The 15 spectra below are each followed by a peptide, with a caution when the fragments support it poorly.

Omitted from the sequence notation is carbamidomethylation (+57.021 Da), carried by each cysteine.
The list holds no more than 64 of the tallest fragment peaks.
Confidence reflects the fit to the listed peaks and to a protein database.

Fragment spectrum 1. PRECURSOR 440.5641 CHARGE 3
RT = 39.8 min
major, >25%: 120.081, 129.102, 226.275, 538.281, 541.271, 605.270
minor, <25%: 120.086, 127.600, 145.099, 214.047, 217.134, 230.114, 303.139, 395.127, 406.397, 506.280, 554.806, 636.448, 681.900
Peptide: FPTAGLKPEGM[Oxidation]R
ID confidence: 0.60
Could also be: none close
Ion assignments:
* 120.08 = immonium F
* 217.13 = a2
* 230.11 = TAG internal
* 303.14 = y5^2+
* 506.28 = y10-CH4SO^2+
* 538.28 = y10^2+
* 541.27 = y5-CH4SO
* 605.27 = y5

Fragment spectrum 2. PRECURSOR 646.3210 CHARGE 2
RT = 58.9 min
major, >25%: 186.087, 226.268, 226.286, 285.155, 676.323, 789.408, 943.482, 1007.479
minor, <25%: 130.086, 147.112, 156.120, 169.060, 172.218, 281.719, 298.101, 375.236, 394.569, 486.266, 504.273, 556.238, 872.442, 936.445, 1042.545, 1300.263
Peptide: GQVAM[Oxidation]LGDELSR
ID confidence: 0.99
Could also be: none close
Monoisotopic mass: 1290.6238 Da
Mass error: +2.8 ppm
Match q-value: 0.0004
Protein match: Uncharacterized protein (CHLRE_18g749797v5, A0A2K3CNK3)
Order taken from the database: G1-Q2, G7-D8, L10-R12
Ion assignments:
* 169.06 = b2-NH3
* 186.09 = b2
* 285.16 = b3
* 375.24 = y3
* 486.27 = y4-H2O
* 504.27 = y4
* 676.32 = y6
* 789.41 = y7
* 872.44 = y8-CH4SO
* 936.45 = y8
* 943.48 = y9-CH4SO
* 1007.48 = y9
* 1042.55 = y10-CH4SO

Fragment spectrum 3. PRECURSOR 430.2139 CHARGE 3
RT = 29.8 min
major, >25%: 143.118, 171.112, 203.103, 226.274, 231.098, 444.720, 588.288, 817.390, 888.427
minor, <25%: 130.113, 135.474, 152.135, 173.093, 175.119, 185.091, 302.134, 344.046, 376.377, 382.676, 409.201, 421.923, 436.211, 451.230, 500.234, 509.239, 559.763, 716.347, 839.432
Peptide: AVTEATQHFER
ID confidence: 0.99
Could also be: none close
Monoisotopic mass: 1287.6208 Da
Mass error: -0.7 ppm
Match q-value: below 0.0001
Protein match: NAD(P) transhydrogenase, mitochondrial (CHLRE_01g054500v5, A8JCP5)
Order taken from the database: A1-V2, F9-E10
Ion assignments:
* 143.12 = a2
* 171.11 = b2
* 173.09 = AT internal
* 175.12 = y1
* 203.10 = TE-CO internal
* 231.10 = TE internal
* 302.13 = TEA internal
* 409.20 = y6^2+
* 436.21 = y7-NH3^2+
* 444.72 = y7^2+
* 451.23 = y3
* 500.23 = y8-H2O^2+
* 509.24 = y8^2+
* 559.76 = y9^2+
* 588.29 = y4
* 716.35 = y5
* 817.39 = y6
* 888.43 = y7

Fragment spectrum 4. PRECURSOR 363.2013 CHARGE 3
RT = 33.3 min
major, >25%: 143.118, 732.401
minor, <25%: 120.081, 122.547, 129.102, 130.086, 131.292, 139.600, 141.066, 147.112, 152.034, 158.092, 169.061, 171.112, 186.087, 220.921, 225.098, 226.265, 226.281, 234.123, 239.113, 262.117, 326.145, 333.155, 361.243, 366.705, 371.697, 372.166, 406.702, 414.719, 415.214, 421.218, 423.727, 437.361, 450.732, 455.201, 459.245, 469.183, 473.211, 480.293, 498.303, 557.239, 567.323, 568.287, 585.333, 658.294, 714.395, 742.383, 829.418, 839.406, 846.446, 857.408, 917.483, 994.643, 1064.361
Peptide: AVANFSHTLK
ID confidence: 0.99
Could also be: none close
Monoisotopic mass: 1086.5822 Da
Mass error: -0.1 ppm
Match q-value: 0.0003
Protein match: Sigma 54 modulation/S30EA ribosomal protein C-terminal domain-containing protein (CHLRE_05g237450v5, A0A2K3DSW0)
Order taken from the database: A1-V2, T8-L9
Ion assignments:
* 120.08 = immonium F
* 129.10 = y1-H2O
* 130.09 = y1-NH3
* 143.12 = a2
* 147.11 = y1
* 158.09 = AN-CO internal
* 171.11 = b2
* 186.09 = AN internal
* 225.10 = SH internal
* 234.12 = NF-CO internal
* 239.11 = HT internal
* 262.12 = NF internal
* 326.15 = SHT internal
* 333.16 = ANF internal
* 361.24 = y3
* 366.71 = y6^2+
* 372.17 = FSH internal
* 414.72 = y7-H2O^2+
* 415.21 = y7-NH3^2+
* 423.73 = y7^2+
* 450.73 = y8-NH3^2+
* 459.25 = y8^2+
* 473.21 = FSHT internal
* 480.29 = y4-H2O
* 498.30 = y4
* 567.32 = y5-H2O
* 585.33 = y5
* 714.40 = y6-H2O
* 732.40 = y6
* 829.42 = y7-NH3
* 846.45 = y7
* 917.48 = y8

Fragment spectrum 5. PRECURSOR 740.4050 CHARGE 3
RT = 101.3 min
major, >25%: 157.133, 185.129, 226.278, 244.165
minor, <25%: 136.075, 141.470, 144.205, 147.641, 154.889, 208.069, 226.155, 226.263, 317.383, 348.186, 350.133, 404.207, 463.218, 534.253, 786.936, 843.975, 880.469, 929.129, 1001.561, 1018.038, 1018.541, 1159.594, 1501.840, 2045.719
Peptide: ALADYLAVGTDKPFDISVVPK
ID confidence: 0.90
Could also be: none close
Monoisotopic mass: 2218.1885 Da
Mass error: +2.1 ppm
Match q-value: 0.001
Protein match: Coatomer subunit gamma (CHLRE_06g310750v5, A0A2K3DRN1)
Order taken from the database: A1-L2, A3-Y5, V8-K12, P13-V19, P20-K21
Ion assignments:
* 136.08 = immonium Y
* 157.13 = a2
* 185.13 = b2
* 226.16 = y2-H2O
* 244.17 = y2
* 350.13 = ADY internal
* 463.22 = LADY internal
* 534.25 = b5
* 786.94 = y15^2+
* 1001.56 = y9
* 1018.04 = y19^2+
* 1018.54 = y19^2+ isotope
* 1501.84 = y14

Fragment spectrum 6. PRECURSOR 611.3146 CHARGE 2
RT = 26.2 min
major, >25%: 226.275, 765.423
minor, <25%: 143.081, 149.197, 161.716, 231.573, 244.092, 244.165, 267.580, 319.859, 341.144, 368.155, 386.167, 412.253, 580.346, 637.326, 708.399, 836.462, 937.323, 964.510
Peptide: AADGAAGGAPAPAPK
ID confidence: 0.99
Could also be: none close
Monoisotopic mass: 1220.6149 Da
Mass error: -0.2 ppm
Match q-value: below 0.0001
Protein match: Uncharacterized protein (CHLRE_09g416000v5, A0A2K3DFZ6)
Order taken from the database: G4-A5, G8-A9, P10-A11, P12-A13, P14-K15
Ion assignments:
* 143.08 = b2
* 244.09 = ADG internal
* 244.17 = y2
* 368.16 = b5-H2O
* 386.17 = b5
* 412.25 = y4
* 580.35 = y6
* 708.40 = y8
* 765.42 = y9
* 836.46 = y10
* 964.51 = y12

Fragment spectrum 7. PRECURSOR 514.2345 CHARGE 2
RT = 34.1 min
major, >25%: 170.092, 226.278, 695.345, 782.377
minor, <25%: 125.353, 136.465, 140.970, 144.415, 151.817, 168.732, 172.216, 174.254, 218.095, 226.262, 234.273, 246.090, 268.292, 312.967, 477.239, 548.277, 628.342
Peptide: NMSFASSQR
ID confidence: 0.99
Could also be: none close
Monoisotopic mass: 1026.4553 Da
Mass error: -0.8 ppm
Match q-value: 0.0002
Protein match: EF-hand domain-containing protein (CHLRE_01g016300v5, A0A2K3E5V6)
Order taken from the database: N1-M2, S6-R9
Ion assignments:
* 218.10 = a2
* 246.09 = b2
* 477.24 = y4
* 548.28 = y5
* 695.35 = y6
* 782.38 = y7

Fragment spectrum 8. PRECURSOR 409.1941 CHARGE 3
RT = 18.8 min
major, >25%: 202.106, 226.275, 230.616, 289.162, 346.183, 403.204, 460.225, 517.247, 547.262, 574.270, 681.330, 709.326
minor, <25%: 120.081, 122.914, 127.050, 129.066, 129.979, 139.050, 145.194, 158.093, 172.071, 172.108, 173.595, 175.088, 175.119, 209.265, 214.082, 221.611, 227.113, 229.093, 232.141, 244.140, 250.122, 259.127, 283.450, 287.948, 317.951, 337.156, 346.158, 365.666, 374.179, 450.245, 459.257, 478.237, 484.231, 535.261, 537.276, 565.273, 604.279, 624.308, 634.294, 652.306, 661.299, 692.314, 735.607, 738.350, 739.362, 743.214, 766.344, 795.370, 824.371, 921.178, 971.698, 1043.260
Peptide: [Gln->pyro-Glu]-QGQGQGRAGGGGGR
ID confidence: 0.85
Could also be: none close
Monoisotopic mass: 1224.5708 Da
Mass error: -8.4 ppm
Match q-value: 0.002
Protein match: Uncharacterized protein (CHLRE_01g002750v5, A0A2K3E4Y1)
Order taken from the database: Q1-A8
Ion assignments:
* 129.07 = AG internal
* 158.09 = y1-NH3
* 172.07 = GGG internal
* 173.60 = y4^2+
* 175.12 = y1
* 202.11 = y5^2+
* 229.09 = GGGG internal
* 230.62 = y6^2+
* 232.14 = y2
* 289.16 = y3
* 346.18 = y4
* 403.20 = y5
* 460.23 = y6

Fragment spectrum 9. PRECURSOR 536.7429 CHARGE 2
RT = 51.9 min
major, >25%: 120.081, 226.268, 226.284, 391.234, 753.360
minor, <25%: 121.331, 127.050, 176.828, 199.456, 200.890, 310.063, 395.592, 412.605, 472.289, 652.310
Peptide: GDFTNM[Oxidation]PFK
ID confidence: 0.90
Could also be: none close
Monoisotopic mass: 1071.4695 Da
Mass error: +1.6 ppm
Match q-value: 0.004
Protein match: Methyltransferase (CHLRE_12g500500v5, A0A2K3D3B1)
Order taken from the database: G1-F3, N5-M6, P7-K9
Ion assignments:
* 120.08 = immonium F
* 391.23 = y3
* 652.31 = y5
* 753.36 = y6

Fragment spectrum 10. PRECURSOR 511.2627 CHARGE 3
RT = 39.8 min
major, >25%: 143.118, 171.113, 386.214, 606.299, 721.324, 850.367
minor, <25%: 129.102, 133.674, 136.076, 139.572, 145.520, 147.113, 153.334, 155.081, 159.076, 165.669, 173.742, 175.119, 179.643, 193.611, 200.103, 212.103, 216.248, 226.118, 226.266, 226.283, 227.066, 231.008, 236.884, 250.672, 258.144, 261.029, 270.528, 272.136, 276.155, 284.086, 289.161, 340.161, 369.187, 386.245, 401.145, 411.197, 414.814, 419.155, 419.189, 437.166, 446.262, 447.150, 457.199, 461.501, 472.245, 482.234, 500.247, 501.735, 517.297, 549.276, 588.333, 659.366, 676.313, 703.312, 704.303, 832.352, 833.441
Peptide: AGAAASAAQSSAAAAVEK
ID confidence: 0.90
Could also be: none close
Monoisotopic mass: 1530.7638 Da
Mass error: +1.6 ppm
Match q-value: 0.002
Protein match: SMP-LTD domain-containing protein (CHLRE_01g044600v5, A0A2K3E7M7)
Order taken from the database: A1-A3, A4-A7, A8-Q9, A15-V16
Ion assignments:
* 129.10 = y1-H2O
* 147.11 = y1
* 200.10 = b3
* 258.14 = y2-H2O
* 276.16 = y2
* 411.20 = b6-H2O
* 446.26 = y4
* 472.25 = y10-H2O^2+
* 482.23 = b7-H2O
* 500.25 = b7
* 517.30 = y5
* 588.33 = y6
* 659.37 = y7
* 833.44 = y9

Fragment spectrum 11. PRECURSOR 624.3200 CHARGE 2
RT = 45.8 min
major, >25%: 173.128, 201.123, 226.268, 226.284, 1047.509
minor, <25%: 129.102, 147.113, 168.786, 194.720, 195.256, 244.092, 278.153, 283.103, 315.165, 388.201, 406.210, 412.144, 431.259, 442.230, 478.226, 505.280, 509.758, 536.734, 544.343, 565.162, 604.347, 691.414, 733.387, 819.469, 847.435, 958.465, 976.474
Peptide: TVAENEVVQMK
ID confidence: 0.99
Could also be: none close
Monoisotopic mass: 1246.6227 Da
Mass error: +2.2 ppm
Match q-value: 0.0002
Protein match: ABC transporter domain-containing protein (CHLRE_11g467781v5, A0A2K3D802)
Order taken from the database: T1-V2
Ion assignments:
* 129.10 = y1-H2O
* 147.11 = y1
* 173.13 = a2
* 201.12 = b2
* 244.09 = EN internal
* 278.15 = y2
* 388.20 = y3-H2O
* 406.21 = y3
* 442.23 = NEVV internal
* 505.28 = y4
* 604.35 = y5
* 733.39 = y6
* 847.44 = y7
* 958.47 = y8-H2O
* 976.47 = y8
* 1047.51 = y9

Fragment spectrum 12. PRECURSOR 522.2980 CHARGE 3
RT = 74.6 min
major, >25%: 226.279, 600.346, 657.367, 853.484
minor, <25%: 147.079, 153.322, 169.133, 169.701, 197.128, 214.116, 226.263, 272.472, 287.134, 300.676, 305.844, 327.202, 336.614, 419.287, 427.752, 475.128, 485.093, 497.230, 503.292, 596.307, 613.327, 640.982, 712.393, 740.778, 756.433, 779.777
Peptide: TGQIVNVPVGPGTLGR
ID confidence: 0.90
Could also be: none close
Monoisotopic mass: 1563.8733 Da
Mass error: -0.7 ppm
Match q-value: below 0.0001
Protein match: ATP synthase subunit alpha (atpA, Q96550)
Order taken from the database: T1-Q3, I4-N6, G12-R16
Ion assignments:
* 169.13 = VP-CO internal
* 197.13 = VP internal
* 214.12 = VN internal
* 287.13 = b3
* 300.68 = y6^2+
* 327.20 = IVN internal
* 503.29 = y5
* 596.31 = b6-NH3
* 600.35 = y6
* 613.33 = b6
* 657.37 = y7
* 712.39 = b7
* 756.43 = y8
* 853.48 = y9

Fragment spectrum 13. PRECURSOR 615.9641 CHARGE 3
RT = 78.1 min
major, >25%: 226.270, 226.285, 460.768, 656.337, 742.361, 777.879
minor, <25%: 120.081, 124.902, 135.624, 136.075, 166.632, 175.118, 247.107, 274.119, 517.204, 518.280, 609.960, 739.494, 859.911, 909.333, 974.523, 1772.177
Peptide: QYAGDFEDYRAELIR
ID confidence: 0.90
Could also be: none close
Monoisotopic mass: 1844.8693 Da
Mass error: +0.6 ppm
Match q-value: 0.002
Protein match: ABC transporter domain-containing protein (CHLRE_01g034950v5, A0A2K3E754)
Order taken from the database: Q1-Y2, G4-D5, F6-E7, Y9-I14
Ion assignments:
* 120.08 = immonium F
* 136.08 = immonium Y
* 175.12 = y1
* 274.12 = b2-H2O
* 460.77 = y7^2+
* 517.20 = b5-H2O
* 518.28 = y8^2+
* 609.96 = prec-H2O^3+
* 656.34 = y10^2+
* 742.36 = y12^2+
* 777.88 = y13^2+

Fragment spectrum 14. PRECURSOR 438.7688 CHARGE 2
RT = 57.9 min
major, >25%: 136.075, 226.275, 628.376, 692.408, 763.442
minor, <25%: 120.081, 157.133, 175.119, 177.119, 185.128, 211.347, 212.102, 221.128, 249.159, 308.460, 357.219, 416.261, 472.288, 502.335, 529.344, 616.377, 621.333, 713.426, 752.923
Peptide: IAYLAAVR
ID confidence: 0.99
Could also be: none close
Monoisotopic mass: 875.5229 Da
Mass error: +0.2 ppm
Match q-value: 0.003
Protein match: Uncharacterized protein (CHLRE_09g395880v5, A0A2K3DEJ5)
Order taken from the database: A5-V7
Ion assignments:
* 136.08 = immonium Y
* 157.13 = a2
* 175.12 = y1
* 185.13 = b2
* 416.26 = y4
* 529.34 = y5
* 692.41 = y6
* 763.44 = y7

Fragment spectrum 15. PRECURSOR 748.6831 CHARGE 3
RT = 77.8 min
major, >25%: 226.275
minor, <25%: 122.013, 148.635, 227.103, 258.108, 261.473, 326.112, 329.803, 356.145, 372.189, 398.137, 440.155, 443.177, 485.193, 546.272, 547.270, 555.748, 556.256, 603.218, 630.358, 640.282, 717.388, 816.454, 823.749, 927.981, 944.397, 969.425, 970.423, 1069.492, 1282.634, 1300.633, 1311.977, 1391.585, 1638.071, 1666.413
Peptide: AGEMPETDLPEEEVSLQQNK
ID confidence: 0.90
Could also be: none close
Monoisotopic mass: 2243.0264 Da
Mass error: +0.5 ppm
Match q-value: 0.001
Protein match: DNA-directed RNA polymerase subunit beta'' (rpoC2, Q7PCJ6)
Order taken from the database: A1-E3, M4-L9, P10-E13, L16-K20
Ion assignments:
* 258.11 = b3
* 372.19 = y3-NH3
* 630.36 = y5
* 717.39 = y6
* 816.45 = y7
* 944.40 = b9
* 1282.63 = y11-H2O
* 1300.63 = y11

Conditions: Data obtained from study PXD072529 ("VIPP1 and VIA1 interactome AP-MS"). The study covers Synechocystis sp. PCC 6803 and Chlamydomonas reinhardtii. Conditions of this sample: extract: co-immunoprecipitation eluate, in-gel trypsin digest. enzyme=trypsin. Fragmentation was done with HCD.